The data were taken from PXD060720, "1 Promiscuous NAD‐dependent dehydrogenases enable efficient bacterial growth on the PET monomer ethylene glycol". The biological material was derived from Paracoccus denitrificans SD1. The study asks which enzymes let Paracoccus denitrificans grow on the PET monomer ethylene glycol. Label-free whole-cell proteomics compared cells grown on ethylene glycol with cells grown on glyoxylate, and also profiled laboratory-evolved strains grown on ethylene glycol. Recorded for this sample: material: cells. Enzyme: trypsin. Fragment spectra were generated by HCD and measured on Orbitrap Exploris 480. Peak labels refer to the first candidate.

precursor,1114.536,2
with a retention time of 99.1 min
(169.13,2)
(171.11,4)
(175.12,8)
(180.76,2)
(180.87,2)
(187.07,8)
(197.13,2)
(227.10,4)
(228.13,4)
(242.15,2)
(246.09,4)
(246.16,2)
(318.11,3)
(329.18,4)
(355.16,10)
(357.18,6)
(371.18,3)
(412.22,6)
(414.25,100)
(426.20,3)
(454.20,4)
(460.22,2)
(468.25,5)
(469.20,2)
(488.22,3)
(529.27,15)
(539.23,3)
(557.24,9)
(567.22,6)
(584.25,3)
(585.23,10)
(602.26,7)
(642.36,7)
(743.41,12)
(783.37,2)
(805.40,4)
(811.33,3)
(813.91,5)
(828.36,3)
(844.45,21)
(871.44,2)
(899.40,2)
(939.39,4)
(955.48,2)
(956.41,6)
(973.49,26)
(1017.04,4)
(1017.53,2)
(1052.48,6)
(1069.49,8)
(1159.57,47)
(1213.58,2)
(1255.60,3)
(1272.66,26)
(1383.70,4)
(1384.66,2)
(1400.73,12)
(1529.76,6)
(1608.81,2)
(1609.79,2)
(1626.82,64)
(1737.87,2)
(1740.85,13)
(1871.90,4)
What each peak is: 175.12 is y(1) +R, 246.16 is y(2) +A, 414.25 is y(4) +PA, 529.27 is y(5) +D, 642.36 is y(6) +L, 743.41 is y(7) +T, 844.45 is y(8) +T, 973.49 is y(9) +E, 1159.57 is y(10) +W, 1272.66 is y(11) +L, 1400.73 is y(12) +Q, 1529.76 is y(13) +E, 1626.82 is y(14) +P, 813.91 is y(14) 2+, 1740.85 is y(15) +N, 1871.90 is y(16) +M, 171.11 is b(2) +GL, 228.13 is b(3) +G, 357.18 is b(4) +E, 488.22 is b(5) +M, 602.26 is b(6) +N, 828.36 is b(8) +PE, 956.41 is b(9) +Q, 1069.49 is b(10) +L, 955.48 is y(9)-H2O, 1383.70 is y(12)-NH3, 1608.81 is y(14)-H2O, 1609.79 is y(14)-NH3, 805.40 is y(14)-NH3 2+, 584.25 is b(6)-H2O, 585.23 is b(6)-NH3, 811.33 is b(8)-NH3, 939.39 is b(9)-NH3, 1052.48 is b(10)-NH3, 329.18 is a(4), 460.22 is a(5), 187.07 is internal GE, 227.10 is internal PE, 242.15 is internal QL, 246.09 is internal MN, 318.11 is internal GEM, 355.16 is internal PEQ, 468.25 is internal PEQL, 469.20 is internal NPEQ, 783.37 is internal PEQLWE
Peptide: GLGEMNPEQLWETTLDPAAR [99%]
Modified residues: none
Elemental formula: C96H150N26O33S
Bond coverage: 17 of 19
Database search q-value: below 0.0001
Source protein: DNA gyrase subunit B (gyrB, A1AZ36)
Observed mass: 2227.057 Da
Order not fixed by the main ion series: G1-L2, P17-A18